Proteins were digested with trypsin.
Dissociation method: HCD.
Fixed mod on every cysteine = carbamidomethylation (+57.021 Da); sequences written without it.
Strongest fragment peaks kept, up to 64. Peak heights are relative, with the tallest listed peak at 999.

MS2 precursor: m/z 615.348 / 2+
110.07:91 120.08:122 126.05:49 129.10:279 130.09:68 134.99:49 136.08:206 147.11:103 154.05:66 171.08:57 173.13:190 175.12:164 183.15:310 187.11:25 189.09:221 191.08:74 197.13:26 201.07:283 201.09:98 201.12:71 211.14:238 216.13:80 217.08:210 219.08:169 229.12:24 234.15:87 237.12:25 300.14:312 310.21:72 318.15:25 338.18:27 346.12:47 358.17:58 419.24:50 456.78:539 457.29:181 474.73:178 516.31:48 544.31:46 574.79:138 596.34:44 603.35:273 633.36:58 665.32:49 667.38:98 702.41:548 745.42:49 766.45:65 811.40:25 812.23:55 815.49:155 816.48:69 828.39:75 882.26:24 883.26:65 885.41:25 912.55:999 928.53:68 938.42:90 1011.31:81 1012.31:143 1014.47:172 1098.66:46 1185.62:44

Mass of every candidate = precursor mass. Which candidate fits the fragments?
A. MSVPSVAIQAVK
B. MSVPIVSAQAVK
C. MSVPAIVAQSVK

B

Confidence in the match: 0.99
Peak assignments: 912.55 y9; 702.41 y7; 456.78 y9 2+; 300.14 b3-H2O; 183.15 internal PI-CO; 201.07 b2-H2O; 129.10 y1-H2O; 603.35 y6; 211.14 internal PI; 219.08 b2; 815.49 y8; 147.11 y1; 191.08 a2; 310.21 internal VPI; 130.09 y1-NH3; 358.17 internal SAQA; 516.31 y5; 1098.66 y11; 596.34 internal PIVSAQ; 197.13 internal VP; 318.15 b3; 187.11 internal SV